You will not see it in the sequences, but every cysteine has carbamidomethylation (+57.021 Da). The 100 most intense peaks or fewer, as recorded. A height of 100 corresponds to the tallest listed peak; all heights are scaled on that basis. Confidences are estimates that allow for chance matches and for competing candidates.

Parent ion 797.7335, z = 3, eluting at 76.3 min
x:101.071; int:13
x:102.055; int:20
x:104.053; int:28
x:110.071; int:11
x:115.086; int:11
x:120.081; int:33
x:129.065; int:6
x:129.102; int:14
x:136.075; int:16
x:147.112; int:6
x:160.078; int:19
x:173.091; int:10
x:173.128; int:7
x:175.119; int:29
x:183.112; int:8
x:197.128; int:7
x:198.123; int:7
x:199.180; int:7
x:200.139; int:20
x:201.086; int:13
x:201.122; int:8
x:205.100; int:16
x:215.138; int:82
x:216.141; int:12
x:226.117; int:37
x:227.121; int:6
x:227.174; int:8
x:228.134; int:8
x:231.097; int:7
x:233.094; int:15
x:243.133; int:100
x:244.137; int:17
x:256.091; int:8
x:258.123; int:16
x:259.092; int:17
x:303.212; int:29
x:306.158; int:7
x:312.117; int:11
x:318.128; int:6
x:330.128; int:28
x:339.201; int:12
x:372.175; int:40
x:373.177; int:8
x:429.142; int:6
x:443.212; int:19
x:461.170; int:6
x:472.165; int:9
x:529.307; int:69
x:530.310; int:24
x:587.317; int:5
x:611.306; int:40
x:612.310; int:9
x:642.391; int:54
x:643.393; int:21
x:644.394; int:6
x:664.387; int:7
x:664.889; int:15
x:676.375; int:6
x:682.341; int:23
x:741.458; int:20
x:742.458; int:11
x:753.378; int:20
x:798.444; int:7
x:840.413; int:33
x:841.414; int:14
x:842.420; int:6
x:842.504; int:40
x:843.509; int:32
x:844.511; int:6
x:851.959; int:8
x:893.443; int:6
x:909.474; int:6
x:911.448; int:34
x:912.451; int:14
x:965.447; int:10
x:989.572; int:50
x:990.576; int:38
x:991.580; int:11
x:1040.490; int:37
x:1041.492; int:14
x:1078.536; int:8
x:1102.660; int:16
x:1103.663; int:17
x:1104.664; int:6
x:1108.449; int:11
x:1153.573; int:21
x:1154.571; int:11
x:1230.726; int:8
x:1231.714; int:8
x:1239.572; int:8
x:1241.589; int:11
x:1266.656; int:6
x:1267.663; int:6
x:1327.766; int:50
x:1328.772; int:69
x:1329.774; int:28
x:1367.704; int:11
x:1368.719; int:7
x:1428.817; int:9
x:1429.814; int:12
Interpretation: IEEAMDGSETPQLFTVLPEKR via the M+1 peak
Estimated probability: 80%
Close rivals: none
Precursor neutral mass: 2390.179 Da (M+1 peak)
Fragment assignments:
b2: 243.13
a2: 215.14
y11 isotope: 1328.77
y4: 529.31
y5: 642.39
y11: 1327.77
y8: 989.57
y7: 842.50
b3: 372.18
y8 isotope: 990.58
internal PQ: 226.12
Imm-F: 120.08
y7 isotope: 843.51
y1: 175.12
y2: 303.21
internal EEA: 330.13
y11 2nd isotope: 1329.77
Imm-M: 104.05
y4 isotope: 530.31
y5 isotope: 643.39
Imm-E: 102.06
y6: 741.46
b4: 443.21
y9 isotope: 1103.66
internal EE: 259.09
b2 isotope: 244.14
y9: 1102.66
y11^2+ isotope: 664.89
internal EA: 201.09
Imm-Q: 101.07
internal PQL: 339.20
y12 isotope: 1429.81
a2 isotope: 216.14
y8 2nd isotope: 991.58
internal EEA-18: 312.12
y6 isotope: 742.46
internal EA-28: 173.09
y12: 1428.82
b3 isotope: 373.18
y10: 1230.73
internal TV: 201.12
internal TV-18: 183.11
y11^2+: 664.39
internal ET: 231.10
internal PQ-28: 198.12
internal TV-28: 173.13
internal PQ isotope: 227.12
y7 2nd isotope: 844.51
internal SET: 318.13
internal EEAM: 461.17
y9 2nd isotope: 1104.66
y5 2nd isotope: 644.39
internal PQLFT: 587.32

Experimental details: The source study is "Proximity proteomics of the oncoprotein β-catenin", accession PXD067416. The biological source of the sample is Homo sapiens. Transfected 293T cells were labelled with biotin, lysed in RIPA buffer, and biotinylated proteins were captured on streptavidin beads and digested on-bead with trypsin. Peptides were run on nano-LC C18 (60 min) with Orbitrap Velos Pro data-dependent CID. The sample: strain: HEK293T; material: cells, streptavidin pull-down of biotinylated proteins; treatment: biotin; dose: 500 µM biotin; time: 3 h biotin labelling; medium: DMEM with 10% fetal bovine serum. The peptides result from digestion with trypsin. Instrument used: LTQ Orbitrap Velos. Fragmentation used: HCD.